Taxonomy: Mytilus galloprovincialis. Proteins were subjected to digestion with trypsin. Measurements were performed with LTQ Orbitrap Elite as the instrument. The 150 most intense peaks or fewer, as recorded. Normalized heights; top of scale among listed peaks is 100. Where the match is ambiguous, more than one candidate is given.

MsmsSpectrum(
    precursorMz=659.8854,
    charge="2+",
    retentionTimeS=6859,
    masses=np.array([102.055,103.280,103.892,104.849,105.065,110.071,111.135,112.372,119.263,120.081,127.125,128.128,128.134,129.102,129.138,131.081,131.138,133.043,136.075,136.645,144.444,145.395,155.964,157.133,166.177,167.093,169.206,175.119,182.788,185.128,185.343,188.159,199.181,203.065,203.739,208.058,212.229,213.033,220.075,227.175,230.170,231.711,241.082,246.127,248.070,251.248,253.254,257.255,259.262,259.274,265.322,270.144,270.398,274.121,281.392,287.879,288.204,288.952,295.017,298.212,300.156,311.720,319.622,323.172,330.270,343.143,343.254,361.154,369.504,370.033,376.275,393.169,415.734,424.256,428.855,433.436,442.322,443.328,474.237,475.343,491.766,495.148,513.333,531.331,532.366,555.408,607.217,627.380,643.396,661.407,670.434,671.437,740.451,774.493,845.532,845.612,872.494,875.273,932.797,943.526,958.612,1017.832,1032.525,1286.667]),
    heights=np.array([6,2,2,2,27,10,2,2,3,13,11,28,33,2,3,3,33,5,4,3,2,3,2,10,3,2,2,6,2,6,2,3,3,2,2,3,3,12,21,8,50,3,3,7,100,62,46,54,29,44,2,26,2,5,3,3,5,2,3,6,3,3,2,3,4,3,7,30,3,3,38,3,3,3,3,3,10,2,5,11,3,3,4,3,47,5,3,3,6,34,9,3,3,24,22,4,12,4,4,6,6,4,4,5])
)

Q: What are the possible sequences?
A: SC[+57.0215]ILALEGVK[+229.1629] (confidence 99%)

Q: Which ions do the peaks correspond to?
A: 102.055 [Imm-E]; 127.125 [tag reporter]; 128.128 [tag reporter]; 128.134 [tag reporter]; 129.138 [tag reporter]; 131.138 [tag reporter]; 133.043 [Imm-C(cam)]; 220.075 [a(2)]; 230.170 [tag ion]; 248.070 [b(2)]; 298.212 [int(ILA)]; 300.156 [int(LEG)]; 343.143 [b(3)-H2O]; 361.154 [b(3)]; 376.275 [y(1)]; 474.237 [b(4)]; 475.343 [y(2)]; 532.366 [y(3)]; 643.396 [y(4)-H2O]; 774.493 [y(5)]; 845.532 [y(6)]; 958.612 [y(7)]